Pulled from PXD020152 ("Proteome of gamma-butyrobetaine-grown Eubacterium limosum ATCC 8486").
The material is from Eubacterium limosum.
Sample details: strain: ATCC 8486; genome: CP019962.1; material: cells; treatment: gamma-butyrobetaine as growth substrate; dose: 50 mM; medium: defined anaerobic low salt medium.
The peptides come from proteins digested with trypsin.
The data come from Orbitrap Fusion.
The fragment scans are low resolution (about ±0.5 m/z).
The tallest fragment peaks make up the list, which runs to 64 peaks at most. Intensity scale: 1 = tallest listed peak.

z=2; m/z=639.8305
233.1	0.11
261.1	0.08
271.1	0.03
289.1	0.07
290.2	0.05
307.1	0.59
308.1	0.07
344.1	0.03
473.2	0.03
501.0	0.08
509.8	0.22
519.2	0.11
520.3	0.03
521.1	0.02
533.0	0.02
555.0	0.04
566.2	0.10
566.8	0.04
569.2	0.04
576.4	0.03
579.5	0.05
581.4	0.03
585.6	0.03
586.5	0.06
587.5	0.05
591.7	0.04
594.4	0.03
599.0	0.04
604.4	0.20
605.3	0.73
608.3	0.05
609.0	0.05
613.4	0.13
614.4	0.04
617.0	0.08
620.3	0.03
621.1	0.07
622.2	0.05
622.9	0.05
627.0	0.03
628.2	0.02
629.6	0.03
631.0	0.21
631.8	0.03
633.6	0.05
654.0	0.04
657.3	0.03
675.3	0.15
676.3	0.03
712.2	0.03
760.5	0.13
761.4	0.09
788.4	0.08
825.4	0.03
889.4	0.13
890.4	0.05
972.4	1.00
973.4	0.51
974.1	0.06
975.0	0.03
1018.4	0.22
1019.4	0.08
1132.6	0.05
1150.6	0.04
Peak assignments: y2 = 307.1; y4 = 519.2; y5 = 675.3; y6 = 788.4; y7 = 889.4; y8 = 1018.4; y8^2 = 509.8; y9^2 = 566.2; b2 = 261.1; b5 = 604.4; b6 = 760.5; b8 = 972.4; b9 = 1132.6; y2-H2O = 289.1; y5-H2O = 657.3; b4-H2O = 473.2; a2 = 233.1; precursor-H2O^2 = 631.0; y4 iso1 = 520.3; y5 iso1 = 676.3; y7 iso1 = 890.4; b8 iso1 = 973.4; y8 iso1 = 1019.4
ID: FLETIRPDC[Carbamidomethyl]K [confident, 99%]
Elemental formula: C56H91N15O17S | Theoretical neutral mass: 1277.6438 Da | Mass error: +2.1 ppm | Explained intensity: 62% | Cleavages seen: 8 of 9 | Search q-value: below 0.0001 | Measured neutral mass: 1277.646 Da | Order not fixed by the main ion series: P7-D8